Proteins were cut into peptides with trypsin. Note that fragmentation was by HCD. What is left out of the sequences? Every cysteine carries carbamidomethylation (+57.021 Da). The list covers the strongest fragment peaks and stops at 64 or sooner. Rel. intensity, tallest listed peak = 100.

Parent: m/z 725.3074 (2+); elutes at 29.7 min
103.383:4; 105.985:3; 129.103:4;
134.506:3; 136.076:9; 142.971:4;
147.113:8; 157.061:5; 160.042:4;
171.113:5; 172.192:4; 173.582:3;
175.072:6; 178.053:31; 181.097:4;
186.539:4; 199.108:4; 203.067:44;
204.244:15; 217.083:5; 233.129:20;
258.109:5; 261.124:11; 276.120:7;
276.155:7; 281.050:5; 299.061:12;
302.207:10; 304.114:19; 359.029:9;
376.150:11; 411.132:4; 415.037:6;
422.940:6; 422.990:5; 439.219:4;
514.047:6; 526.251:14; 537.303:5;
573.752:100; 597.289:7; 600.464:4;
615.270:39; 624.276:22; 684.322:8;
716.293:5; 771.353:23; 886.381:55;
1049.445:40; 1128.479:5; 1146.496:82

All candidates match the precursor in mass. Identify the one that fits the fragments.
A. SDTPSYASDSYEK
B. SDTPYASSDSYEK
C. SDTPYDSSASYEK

C, i.e. SDTPYDSSASYEK.

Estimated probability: 99%
Assignments:
573.752: y10^2
1146.496: y10
886.381: y8
203.067: b2
1049.445: y9
615.270: y11-18^2
771.353: y7
624.276: y11^2
233.129: int. PY-28
304.114: b3
526.251: y4
376.150: int. PYD
261.124: int. PY
136.076: Imm-Y
684.322: y6
147.113: y1
276.155: y2
276.120: a3
597.289: y5
175.072: a2
1128.479: y10-18
217.083: int. DT
171.113: int. TP-28
439.219: y3
129.103: y1-18
199.108: int. TP
181.097: int. TP-18